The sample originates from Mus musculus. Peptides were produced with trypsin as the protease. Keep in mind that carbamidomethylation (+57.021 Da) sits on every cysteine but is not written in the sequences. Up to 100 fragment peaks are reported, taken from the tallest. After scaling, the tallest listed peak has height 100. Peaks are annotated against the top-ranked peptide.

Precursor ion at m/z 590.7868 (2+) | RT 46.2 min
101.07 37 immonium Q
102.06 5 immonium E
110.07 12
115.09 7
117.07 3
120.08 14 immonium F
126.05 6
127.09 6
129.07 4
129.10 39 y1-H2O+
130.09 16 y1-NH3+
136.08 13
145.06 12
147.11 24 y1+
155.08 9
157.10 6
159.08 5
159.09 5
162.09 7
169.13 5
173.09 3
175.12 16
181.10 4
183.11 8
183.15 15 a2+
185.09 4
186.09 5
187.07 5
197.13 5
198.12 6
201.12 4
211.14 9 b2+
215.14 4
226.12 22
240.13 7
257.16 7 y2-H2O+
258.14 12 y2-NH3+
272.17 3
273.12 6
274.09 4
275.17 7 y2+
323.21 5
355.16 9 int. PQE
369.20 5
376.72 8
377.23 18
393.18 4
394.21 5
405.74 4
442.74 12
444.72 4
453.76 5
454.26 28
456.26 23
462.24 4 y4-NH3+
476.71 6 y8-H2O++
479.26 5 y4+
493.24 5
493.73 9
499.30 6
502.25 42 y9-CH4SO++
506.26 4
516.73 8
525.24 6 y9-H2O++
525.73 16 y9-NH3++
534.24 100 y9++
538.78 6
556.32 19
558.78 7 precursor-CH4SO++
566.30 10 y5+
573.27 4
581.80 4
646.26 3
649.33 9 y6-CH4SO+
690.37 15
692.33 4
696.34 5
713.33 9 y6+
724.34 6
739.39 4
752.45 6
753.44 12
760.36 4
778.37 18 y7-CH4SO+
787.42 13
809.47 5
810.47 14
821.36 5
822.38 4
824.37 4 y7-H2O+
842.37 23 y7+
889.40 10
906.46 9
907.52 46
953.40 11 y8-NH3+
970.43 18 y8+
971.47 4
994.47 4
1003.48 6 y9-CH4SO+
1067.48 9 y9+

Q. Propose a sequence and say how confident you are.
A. LPQEM[+15.9949]SGFQK
Confidence: 99%
Other candidates: nothing close

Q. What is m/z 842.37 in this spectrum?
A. Identity of m/z 842.37: y7+ - the last 7 residues (EMSGFQK), charge 1+.

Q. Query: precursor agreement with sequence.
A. The expected m/z is 590.7870, making the error -0.3 ppm.